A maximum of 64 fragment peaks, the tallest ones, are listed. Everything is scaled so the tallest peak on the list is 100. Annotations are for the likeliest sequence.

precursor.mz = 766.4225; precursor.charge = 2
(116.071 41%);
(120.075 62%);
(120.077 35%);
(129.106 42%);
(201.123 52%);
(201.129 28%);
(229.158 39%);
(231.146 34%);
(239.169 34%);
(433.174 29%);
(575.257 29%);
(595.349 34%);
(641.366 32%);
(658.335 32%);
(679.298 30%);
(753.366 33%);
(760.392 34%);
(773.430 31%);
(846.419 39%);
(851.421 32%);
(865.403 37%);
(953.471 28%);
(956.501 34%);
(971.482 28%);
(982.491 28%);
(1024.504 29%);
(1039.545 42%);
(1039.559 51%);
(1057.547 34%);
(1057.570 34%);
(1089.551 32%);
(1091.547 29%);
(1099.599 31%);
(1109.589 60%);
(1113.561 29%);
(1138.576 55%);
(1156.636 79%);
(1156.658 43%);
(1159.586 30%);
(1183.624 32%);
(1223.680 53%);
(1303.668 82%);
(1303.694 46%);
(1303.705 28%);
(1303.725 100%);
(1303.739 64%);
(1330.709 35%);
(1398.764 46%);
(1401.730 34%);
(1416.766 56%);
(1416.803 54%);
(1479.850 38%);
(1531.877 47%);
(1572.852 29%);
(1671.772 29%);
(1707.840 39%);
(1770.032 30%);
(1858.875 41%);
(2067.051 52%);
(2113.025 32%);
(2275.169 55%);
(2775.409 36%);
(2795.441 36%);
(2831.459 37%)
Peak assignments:
116.071: y1
229.158: y2
641.366: b7
956.501: b10
1057.547: b11
1156.636: b12
1303.694: b13
1416.766: b14
1039.545: b11-H2O
1398.764: b14-H2O
Candidates, best first:
1) GKPVTTGVSETVFLP 90%
Molecular formula: C70H114N16O22
Monoisotopic mass: 1530.8294 Da
Precursor mass error: +0.7 ppm
Explained intensity: 17%
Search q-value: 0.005
Species: Homo sapiens
Observed mass: 1530.830 Da
Residues the ladder does not order: G1-G7, V8-E10

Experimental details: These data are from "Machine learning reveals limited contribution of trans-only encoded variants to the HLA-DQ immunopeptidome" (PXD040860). The sample analysed here came from Homo sapiens. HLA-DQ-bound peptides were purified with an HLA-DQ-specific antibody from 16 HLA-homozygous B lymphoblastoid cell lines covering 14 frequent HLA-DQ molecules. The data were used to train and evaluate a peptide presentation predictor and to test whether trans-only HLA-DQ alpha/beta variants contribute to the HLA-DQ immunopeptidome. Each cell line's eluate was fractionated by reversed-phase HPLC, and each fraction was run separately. Sample details: run type: fraction series; strain: IHW09052; material: HLA-homozygous B lymphoblastoid cells; medium: RPMI with 15% fetal bovine serum and sodium pyruvate; extract: HLA-DQ-bound peptides (SPVL3 antibody affinity eluate); fraction: RP-HPLC fraction 23. The peptides under study were measured in the absence of a protease digestion step. Instrument: TripleTOF 5600.